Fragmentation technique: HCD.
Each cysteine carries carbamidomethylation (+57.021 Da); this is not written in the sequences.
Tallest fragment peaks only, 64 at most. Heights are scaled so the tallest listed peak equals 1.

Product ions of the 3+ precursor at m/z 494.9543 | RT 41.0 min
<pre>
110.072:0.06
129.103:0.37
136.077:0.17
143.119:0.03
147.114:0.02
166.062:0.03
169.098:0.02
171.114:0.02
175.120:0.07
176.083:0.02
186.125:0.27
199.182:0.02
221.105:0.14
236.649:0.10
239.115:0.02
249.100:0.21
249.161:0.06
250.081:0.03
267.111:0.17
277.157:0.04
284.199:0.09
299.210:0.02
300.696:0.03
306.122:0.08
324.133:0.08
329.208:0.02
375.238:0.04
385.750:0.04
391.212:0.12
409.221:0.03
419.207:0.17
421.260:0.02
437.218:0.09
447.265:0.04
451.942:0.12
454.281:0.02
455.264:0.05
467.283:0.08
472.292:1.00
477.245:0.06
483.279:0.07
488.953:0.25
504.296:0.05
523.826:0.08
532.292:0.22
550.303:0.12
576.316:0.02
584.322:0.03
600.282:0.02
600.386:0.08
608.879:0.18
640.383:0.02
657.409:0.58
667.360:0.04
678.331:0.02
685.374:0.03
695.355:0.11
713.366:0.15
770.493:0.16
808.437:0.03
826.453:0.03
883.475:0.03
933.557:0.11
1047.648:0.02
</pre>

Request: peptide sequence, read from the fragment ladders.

The precursor at m/z 494.9543 with charge 3+ has a neutral mass of 1481.841 Da.

In the y series, reading runs from the C-terminus and begins at water plus a proton (19.018):
y1 175.120: +156.102 = R
y3 375.238: +200.118 = a mass that would fit L/I + S, or T + V
y4 472.292: +97.054 = P
y5 600.386: +128.094 = K
y6 657.409: +57.023 = G
y7 770.493: +113.084 = L/I
y8 933.557: +163.064 = Y
Spacing between the final y ion and MH+: 549.29 = a gap of unknown composition

From the N-terminus, the b series, with one proton (1.007) as its origin:
b2 267.111: +266.104 = a mass that would fit E + H
b3 324.133: +57.022 = G
b4 437.218: +113.085 = L/I
b5 550.303: +113.085 = L/I
b6 713.366: +163.063 = Y
b7 826.453: +113.087 = L/I
b8 883.475: +57.022 = G

That gives <gap 266.104>GLLYLGKP<gap 200.118>R; these steps do not settle the rest. Mass does not tell L from I, so L stands for either.

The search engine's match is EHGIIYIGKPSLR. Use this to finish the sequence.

EH weighs 266.102, for the gap of 266.104.
SL weighs 200.116, for the gap of 200.118.
The whole peptide comes to 1481.835 Da, against 1481.841 measured.

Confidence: 99%
Peak annotations:
110.07 → immonium H
136.08 → immonium Y
143.12 → internal GI-CO
171.11 → internal GI
175.12 → y1
186.13 → internal GK
236.65 → y4++
239.12 → a2
249.10 → b2-H2O
249.16 → internal IY-CO
267.11 → b2
277.16 → internal IY
284.20 → internal GII
299.21 → internal IGK
300.70 → y5++
306.12 → b3-H2O
324.13 → b3
329.21 → y6++
375.24 → y3
385.75 → y7++
409.22 → a4
419.21 → b4-H2O
421.26 → internal HGII
437.22 → b4
447.27 → internal GIIY
451.94 → y12+++
454.28 → y4-H2O
455.26 → y4-NH3
467.28 → y8++
472.29 → y4
488.95 → precursor-H2O+++
523.83 → y9++
532.29 → b5-H2O
550.30 → b5
600.39 → y5
608.88 → y11++
640.38 → y6-NH3
657.41 → y6
685.37 → a6
695.36 → b6-H2O
713.37 → b6
770.49 → y7
808.44 → b7-H2O
826.45 → b7
883.48 → b8
933.56 → y8